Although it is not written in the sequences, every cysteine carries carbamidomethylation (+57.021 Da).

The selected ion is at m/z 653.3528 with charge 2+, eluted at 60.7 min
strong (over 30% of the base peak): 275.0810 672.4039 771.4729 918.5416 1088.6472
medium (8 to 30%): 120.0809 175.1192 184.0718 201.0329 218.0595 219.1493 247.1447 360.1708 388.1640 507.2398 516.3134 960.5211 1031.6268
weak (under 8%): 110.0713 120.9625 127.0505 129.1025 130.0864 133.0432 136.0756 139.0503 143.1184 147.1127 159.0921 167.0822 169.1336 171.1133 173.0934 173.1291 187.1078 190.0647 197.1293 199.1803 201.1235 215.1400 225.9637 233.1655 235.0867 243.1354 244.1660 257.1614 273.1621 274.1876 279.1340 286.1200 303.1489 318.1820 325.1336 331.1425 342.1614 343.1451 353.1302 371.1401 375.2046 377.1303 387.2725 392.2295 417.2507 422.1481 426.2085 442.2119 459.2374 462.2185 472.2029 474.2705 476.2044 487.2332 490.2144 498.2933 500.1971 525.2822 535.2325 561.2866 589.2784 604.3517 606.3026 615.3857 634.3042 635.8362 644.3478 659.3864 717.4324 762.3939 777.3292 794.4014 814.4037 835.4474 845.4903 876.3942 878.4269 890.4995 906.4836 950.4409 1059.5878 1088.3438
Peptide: GCGLFVGVELVR (prob. 99%)
Modified residues: only the fixed ones
Molecular formula: C58H96N16O16S
Explained intensity: 74%
Residues the ladder does not order: G1-C2
Fragment assignments:
F immonium	120.0809
C(cam) immonium	133.0432
int(GL-CO)	143.1184
int(GL)	171.1133
y1	175.1192
a2	190.0647
int(EL-CO)	215.1400
b2	218.0595
int(FV-CO)	219.1493
int(EL)	243.1354
int(FV)	247.1447
y2-NH3	257.1614
y2	274.1876
b3	275.0810
int(GLF)	318.1820
int(CGL)	331.1425
a4	360.1708
y3	387.2725
b4	388.1640
int(GLFV)	417.2507
a5	507.2398
y4	516.3134
b5	535.2325
y5	615.3857
b6	634.3042
prec-H2O++	644.3478
y6	672.4039
y7	771.4729
y8	918.5416
y9	1031.6268
y10	1088.6472

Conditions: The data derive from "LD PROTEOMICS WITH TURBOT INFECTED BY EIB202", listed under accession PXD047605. The sample under study is from Scophthalmus maximus. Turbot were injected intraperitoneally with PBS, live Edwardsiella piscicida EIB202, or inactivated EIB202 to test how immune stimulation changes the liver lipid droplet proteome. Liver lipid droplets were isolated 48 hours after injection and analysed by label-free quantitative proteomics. Conditions of this sample: material: liver lipid droplets; time: 48 hours post-injection; treatment: PBS injection (control). Cleaved with trypsin. Acquisition: HCD on Q Exactive HF.